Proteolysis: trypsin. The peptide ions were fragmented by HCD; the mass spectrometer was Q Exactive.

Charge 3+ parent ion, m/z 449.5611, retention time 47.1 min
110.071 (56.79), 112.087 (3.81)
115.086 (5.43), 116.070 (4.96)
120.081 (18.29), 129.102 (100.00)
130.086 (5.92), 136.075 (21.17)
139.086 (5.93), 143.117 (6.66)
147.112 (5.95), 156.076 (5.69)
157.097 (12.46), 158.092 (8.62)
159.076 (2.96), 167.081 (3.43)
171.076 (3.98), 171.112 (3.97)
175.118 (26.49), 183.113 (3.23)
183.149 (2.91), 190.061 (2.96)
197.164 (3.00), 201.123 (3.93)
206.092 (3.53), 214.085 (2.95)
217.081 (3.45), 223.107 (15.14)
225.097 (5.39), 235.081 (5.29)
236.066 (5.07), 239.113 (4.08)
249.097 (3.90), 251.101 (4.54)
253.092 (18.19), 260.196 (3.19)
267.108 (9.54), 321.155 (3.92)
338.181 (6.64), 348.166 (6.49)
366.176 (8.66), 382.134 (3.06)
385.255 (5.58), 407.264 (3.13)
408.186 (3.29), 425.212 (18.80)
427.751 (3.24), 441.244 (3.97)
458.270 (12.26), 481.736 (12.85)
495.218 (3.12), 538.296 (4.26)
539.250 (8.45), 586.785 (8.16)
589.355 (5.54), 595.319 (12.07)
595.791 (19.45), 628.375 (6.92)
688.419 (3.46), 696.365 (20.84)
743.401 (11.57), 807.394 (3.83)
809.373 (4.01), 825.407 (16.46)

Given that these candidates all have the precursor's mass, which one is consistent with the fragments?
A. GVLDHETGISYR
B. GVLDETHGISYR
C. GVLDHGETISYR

Which one? A, GVLDHETGISYR.

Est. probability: 0.99
Explained peaks: 110.071 [imm H], 112.087 [imm R-NH3], 129.102 [a_2], 136.075 [imm Y], 139.086 [b_2-H2O], 143.117 [int(GI-CO)], 157.097 [b_2], 158.092 [y_1-NH3], 159.076 [int(TG)], 171.112 [int(GI)], 175.118 [y_1], 183.113 [int(IS-H2O)], 201.123 [int(IS)], 223.107 [int(SY-CO)], 225.097 [int(DH-CO)], 239.113 [int(HE-CO)], 249.097 [int(HE-H2O)], 251.101 [int(SY)], 253.092 [int(DH)], 267.108 [int(HE)], 321.155 [y_2-NH3], 338.181 [y_2], 366.176 [int(LDH)], 382.134 [int(DHE)], 408.186 [y_3-NH3], 425.212 [y_3], 481.736 [y_8++], 495.218 [int(LDHE)], 538.296 [y_4], 539.250 [y_9++], 586.785 [b_11++], 595.319 [y_5], 595.791 [y_10++], 696.365 [y_6], 807.394 [y_7-H2O], 809.373 [b_8], 825.407 [y_7]